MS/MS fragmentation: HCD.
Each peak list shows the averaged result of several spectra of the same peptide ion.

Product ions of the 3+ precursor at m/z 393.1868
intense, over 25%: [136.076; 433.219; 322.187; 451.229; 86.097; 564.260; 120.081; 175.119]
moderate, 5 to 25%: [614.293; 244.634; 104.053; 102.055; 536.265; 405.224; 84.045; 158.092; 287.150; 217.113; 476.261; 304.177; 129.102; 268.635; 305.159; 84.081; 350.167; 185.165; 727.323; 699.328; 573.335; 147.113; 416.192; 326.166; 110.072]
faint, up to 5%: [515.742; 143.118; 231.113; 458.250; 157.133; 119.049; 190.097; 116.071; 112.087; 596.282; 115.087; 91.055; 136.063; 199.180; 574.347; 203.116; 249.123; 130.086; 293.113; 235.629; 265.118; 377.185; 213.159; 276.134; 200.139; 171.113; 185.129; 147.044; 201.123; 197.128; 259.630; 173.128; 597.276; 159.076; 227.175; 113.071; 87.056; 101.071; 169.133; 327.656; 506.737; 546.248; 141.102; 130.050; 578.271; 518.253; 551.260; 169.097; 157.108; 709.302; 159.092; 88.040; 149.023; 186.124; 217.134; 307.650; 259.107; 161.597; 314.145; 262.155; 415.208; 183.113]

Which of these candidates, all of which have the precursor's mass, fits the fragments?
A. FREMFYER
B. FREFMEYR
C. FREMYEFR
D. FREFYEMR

Choice C, FREMYEFR. Matched b and y ions stand at 8 for A, 5 for B, 12 for C and 5 for D.

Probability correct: 0.99
Assigned peaks: y1 = 175.119, y2 = 322.187, y2 2+ = 161.597, y3 = 451.229, y4 = 614.293, y4 2+ = 307.650, y7 2+ = 515.742, b2 = 304.177, b3 = 433.219, b3 2+ = 217.113, b4 = 564.260, b5 = 727.323, y1-H2O = 157.108, y1-NH3 = 158.092, y2-NH3 = 305.159, y4-H2O = 596.282, y7-H2O 2+ = 506.737, b2-NH3 = 287.150, b3-H2O = 415.208, b3-NH3 = 416.192, b4-H2O = 546.248, a3 = 405.224, a4 = 536.265, a5 = 699.328, internal YE-CO = 265.118, internal YE = 293.113, immonium E-H2O = 84.045, immonium E = 102.055, immonium M = 104.053, immonium R-NH3 = 112.087, immonium F = 120.081, immonium Y = 136.076, y1-NH3 isotope = 159.092, y4-H2O isotope = 597.276